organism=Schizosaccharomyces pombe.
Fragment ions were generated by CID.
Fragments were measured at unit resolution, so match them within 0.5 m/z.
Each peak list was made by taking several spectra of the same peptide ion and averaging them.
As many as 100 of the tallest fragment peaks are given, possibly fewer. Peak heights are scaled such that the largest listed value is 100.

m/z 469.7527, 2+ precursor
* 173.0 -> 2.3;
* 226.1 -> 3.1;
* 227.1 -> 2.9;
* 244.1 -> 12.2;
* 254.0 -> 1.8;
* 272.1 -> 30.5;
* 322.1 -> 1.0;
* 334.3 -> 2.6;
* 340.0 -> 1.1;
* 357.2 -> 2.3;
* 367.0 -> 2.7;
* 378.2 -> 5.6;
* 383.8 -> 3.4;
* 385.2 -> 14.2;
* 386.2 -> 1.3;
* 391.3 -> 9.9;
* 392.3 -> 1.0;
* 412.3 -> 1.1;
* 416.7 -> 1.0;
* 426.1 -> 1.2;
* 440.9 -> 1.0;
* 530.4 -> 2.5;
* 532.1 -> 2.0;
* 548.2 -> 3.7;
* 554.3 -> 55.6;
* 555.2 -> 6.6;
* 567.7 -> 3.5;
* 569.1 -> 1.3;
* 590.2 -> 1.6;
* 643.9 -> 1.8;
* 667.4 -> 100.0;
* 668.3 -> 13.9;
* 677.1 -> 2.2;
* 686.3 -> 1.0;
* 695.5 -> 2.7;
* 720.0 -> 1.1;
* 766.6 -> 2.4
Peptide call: DGVIYFPK - almost certain
Matched intensity: 89%
Backbone bonds with an ion: 5 of 7
Organism: Schizosaccharomyces pombe
Assigned peaks: b2 at 173.0, y2-H2O at 226.1, y2 or a3 at 244.1, b3 at 272.1, y5++ at 334.3, a4 at 357.2, y6++ at 383.8, b4 at 385.2, b4 M+1 at 386.2, y3 at 391.3, y3 M+1 at 392.3, b5-H2O at 530.4, b5 at 548.2, y4 at 554.3, y4 M+1 at 555.2, y5 at 667.4, y5 M+1 at 668.3, b6 at 695.5, y6 at 766.6